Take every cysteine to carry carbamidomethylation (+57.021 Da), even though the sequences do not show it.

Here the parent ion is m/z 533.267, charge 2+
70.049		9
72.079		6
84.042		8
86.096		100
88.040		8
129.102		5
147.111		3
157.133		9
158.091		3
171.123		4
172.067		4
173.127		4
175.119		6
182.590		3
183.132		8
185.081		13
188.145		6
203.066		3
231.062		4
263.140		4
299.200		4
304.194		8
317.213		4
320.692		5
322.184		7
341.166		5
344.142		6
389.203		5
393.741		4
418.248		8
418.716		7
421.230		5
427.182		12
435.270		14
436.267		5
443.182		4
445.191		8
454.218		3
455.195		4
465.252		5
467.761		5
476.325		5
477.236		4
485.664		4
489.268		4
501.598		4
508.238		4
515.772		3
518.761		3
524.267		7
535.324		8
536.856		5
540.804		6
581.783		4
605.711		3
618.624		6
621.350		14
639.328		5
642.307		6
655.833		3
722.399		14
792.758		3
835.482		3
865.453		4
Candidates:
1) DDLTWLFR [almost certain]
PTMs: none
Calculated monoisotopic mass: 1064.5291 Da
Bonds covered: 6 of 7
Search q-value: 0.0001
Neutral mass: 1064.519 Da
Residues whose order the peaks leave open: none
Assignments:
175.119 y1
322.184 y2
435.270 y3
621.350 y4
722.399 y5
835.482 y6
418.248 y6++
231.062 b2
344.142 b3
445.191 b4
158.091 y1-NH3
427.182 b4-H2O
88.040 a1
203.066 a2
524.267 parent-H2O++
86.096 imm(L/I)

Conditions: The sample was sourced from Pseudomonas taiwanensis. Recorded for this sample: strain: VLB120; material: cells. Proteins were digested with trypsin. Data acquired on 6550 iFunnel Q-TOF LC/MS.